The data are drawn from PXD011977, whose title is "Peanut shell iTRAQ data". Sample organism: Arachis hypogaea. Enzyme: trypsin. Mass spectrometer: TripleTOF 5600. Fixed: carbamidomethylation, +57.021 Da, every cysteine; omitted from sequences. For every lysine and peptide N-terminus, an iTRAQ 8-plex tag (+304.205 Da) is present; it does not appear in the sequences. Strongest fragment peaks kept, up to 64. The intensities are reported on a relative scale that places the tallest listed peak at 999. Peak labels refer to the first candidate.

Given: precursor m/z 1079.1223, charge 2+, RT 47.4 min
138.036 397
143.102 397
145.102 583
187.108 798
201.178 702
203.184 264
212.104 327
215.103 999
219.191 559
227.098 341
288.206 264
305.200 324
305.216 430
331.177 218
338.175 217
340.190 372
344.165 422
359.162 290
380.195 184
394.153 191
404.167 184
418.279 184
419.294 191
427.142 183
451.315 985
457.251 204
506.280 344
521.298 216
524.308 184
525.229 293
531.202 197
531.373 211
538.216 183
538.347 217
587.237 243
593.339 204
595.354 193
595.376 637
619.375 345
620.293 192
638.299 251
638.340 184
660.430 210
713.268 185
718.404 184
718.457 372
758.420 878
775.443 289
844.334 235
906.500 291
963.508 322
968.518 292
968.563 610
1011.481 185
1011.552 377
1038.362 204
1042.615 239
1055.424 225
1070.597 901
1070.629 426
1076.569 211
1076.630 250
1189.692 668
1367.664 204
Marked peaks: 451.315 -> y1 | 1070.597 -> prec-NH3(2+) | 758.420 -> y3 | 1189.692 -> b9 | 968.563 -> y5 | 619.375 -> b3 | 506.280 -> b2 | 963.508 -> b7 | 906.500 -> b6
Sequence: SNLVGMGIIPLCFK [99%]
Mods: only the fixed ones | Explained intensity: 24% | Cleavages seen: 7 of 13 | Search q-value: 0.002 | Precursor neutral mass: 2156.230 Da | Order not shown by the fragments: S1-N2, V4-M6, P10-L11, C12-F13